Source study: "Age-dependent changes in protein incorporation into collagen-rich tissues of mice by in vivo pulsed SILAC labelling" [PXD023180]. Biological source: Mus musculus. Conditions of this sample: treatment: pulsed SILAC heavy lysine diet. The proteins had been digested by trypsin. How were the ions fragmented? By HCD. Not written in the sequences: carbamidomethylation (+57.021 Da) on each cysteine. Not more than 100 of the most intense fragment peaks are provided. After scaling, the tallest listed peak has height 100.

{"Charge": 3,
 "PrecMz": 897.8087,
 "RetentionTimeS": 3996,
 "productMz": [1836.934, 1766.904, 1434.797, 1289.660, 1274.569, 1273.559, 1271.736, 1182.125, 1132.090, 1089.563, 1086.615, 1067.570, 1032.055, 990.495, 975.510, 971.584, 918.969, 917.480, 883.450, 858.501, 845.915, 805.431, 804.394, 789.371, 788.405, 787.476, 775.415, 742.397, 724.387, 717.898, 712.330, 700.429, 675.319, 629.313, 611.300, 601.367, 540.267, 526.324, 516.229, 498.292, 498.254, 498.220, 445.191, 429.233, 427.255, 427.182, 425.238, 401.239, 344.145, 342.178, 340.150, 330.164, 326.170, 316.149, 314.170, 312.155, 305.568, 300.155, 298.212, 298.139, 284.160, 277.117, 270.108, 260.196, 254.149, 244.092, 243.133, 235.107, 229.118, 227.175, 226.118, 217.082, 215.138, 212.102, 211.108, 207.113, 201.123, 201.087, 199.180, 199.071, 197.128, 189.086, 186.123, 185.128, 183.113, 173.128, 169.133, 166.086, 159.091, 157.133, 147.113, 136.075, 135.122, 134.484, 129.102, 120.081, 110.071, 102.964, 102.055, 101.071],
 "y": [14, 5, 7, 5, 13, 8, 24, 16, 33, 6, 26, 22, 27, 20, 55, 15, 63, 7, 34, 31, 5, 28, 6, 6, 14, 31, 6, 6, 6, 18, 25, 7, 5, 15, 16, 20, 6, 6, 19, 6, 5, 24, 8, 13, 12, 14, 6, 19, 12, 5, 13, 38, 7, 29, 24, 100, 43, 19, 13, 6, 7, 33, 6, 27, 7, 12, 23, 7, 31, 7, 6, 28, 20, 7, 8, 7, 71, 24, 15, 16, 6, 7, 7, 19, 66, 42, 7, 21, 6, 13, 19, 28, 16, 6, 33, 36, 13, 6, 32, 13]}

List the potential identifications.
1. LSEVEALLASEDYGKDLASVNNLLK	almost certain, 99%

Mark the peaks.
* 147.113 = y1 +K
* 260.196 = y2 +L
* 601.367 = y5 +NNL
* 700.429 = y6 +V
* 858.501 = y8 +AS
* 971.584 = y9 +L
* 1086.615 = y10 +D
* 1271.736 = y12 +GK
* 1434.797 = y13 +Y
* 717.898 = y13++
* 775.415 = y14++ +D
* 883.450 = y16++ +SE
* 1836.934 = y17 +A
* 918.969 = y17++
* 975.510 = y18++ +L
* 1032.055 = y19++ +L
* 1067.570 = y20++ +A
* 1132.090 = y21++ +E
* 1289.660 = y24++ +SEV
* 201.123 = b2 +LS
* 330.164 = b3 +E
* 429.233 = b4 +V
* 629.313 = b6 +EA
* 742.397 = b7 +L
* 129.102 = y1-H2O
* 183.113 = b2-H2O
* 312.155 = b3-H2O
* 540.267 = b5-H2O
* 611.300 = b6-H2O
* 724.387 = b7-H2O
* 173.128 = a2
* 401.239 = a4
* 157.133 = AL-CO internal
* 185.128 = AL internal
* 186.123 = GK internal
* 189.086 = SE-CO internal
* 199.071 = SE-H2O internal
* 199.180 = LL-CO internal
* 201.087 = EA internal
* 211.108 = EV-H2O internal
* 217.082 = SE internal
* 227.175 = LL internal
* 229.118 = EV internal
* 298.139 = SEV-H2O internal
* 298.212 = ALL internal
* 300.155 = VEA internal
* 314.170 = EAL internal
* 316.149 = SEV internal
* 342.178 = NNL internal
* 427.255 = EALL internal
* 445.191 = SEVE internal
* 102.055 = imm E
* 136.075 = imm Y

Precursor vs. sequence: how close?
Expected m/z 897.8078; deviation +1.1 ppm.

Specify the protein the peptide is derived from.
Spectrin alpha chain, non-erythrocytic 1 (Sptan1, P16546), residues 1674 to 1698.

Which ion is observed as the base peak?
m/z 312.155 is labelled b3-H2O, which refers to the first 3 residues (LSE), charge 1+ after loss of water.